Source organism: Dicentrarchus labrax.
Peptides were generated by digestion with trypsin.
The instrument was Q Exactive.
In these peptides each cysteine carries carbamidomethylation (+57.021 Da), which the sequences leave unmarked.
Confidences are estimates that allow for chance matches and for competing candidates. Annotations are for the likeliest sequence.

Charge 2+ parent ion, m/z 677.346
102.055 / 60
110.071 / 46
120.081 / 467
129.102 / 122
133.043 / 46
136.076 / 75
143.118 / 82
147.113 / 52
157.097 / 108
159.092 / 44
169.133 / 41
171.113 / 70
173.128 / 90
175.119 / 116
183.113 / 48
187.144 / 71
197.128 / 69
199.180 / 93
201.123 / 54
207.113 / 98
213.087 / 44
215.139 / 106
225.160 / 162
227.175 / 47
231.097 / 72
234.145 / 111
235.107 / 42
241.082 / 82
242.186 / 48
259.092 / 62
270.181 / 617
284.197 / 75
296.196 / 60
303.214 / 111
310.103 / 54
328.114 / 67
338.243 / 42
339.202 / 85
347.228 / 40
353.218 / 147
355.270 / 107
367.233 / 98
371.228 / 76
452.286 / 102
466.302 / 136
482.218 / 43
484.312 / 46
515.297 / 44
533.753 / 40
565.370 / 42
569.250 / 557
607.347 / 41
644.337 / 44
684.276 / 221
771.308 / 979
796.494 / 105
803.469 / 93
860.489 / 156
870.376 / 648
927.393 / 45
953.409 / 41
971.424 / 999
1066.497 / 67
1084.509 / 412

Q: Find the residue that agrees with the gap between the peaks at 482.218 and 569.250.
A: The spacing of 87.032 matches serine (S), whose residue mass is 87.032.

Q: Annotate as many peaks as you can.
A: 971.424 [y8+], 771.308 [y6+], 870.376 [y7+], 270.181 [b3+], 569.250 [y4+], 120.081 [imm. F], 1084.509 [y9+], 684.276 [y5+], 466.302 [b5-H2O+], 129.102 [a2+], 175.119 [y1+], 157.097 [b2+], 215.139 [internal LT], 199.180 [internal IL-CO], 173.128 [internal TV-CO], 143.118 [internal GI-CO], 284.197 [internal GIL], 187.144 [internal LT-CO], 171.113 [internal GI], 197.128 [internal LT-H2O], 1066.497 [y9-H2O+], 201.123 [internal TV], 183.113 [internal TV-H2O], 242.186 [a3+], 227.175 [internal IL], 484.312 [b5+], 133.043 [imm. C(cam)], 482.218 [y3+], 565.370 [b6-H2O+], 953.409 [y8-H2O+], 533.753 [y9-H2O++]

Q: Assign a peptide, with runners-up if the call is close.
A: VGILTVSDSCFR (0.99)

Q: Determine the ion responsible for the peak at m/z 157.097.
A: The annotation at m/z 157.097 is b2+, which stands for the first 2 residues (VG), charge 1+.

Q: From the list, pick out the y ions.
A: y1, y3, y4, y5, y6, y7, y8 and y9.

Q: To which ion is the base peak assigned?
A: The ion at m/z 971.424 is y8+, corresponding to the last 8 residues (TVSDSCFR), charge 1+.

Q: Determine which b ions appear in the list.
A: b2, b3 and b5.